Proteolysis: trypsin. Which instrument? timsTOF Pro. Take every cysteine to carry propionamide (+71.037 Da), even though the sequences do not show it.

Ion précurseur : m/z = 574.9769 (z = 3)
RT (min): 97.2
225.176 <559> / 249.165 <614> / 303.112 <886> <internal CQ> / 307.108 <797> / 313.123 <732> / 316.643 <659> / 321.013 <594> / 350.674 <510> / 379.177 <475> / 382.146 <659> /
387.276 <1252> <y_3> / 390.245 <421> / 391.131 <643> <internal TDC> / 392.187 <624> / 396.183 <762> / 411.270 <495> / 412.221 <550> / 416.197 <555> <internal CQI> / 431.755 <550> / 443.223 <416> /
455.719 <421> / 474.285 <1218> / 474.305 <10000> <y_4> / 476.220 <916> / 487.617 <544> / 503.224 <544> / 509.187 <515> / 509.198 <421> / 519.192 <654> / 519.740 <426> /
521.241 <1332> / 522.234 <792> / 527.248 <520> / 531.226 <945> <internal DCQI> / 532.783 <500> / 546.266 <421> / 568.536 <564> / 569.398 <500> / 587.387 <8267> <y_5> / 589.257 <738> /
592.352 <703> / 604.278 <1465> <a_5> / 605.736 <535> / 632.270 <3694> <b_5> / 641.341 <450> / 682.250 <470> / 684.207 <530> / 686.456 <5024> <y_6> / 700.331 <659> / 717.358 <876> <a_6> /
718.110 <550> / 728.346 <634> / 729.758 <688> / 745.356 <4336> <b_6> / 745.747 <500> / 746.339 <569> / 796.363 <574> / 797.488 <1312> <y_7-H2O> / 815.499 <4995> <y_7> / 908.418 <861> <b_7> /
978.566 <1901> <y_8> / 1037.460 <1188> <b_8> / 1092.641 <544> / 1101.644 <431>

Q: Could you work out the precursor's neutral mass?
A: (m/z − 1.00728) × 3 = 1721.909 Da.

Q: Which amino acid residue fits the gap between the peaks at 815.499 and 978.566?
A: The residue matching the gap of 163.067 is tyrosine (Y), residue mass 163.063.

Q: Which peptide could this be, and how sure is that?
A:
#1 LTDCQIYEVLSVIR (0.99)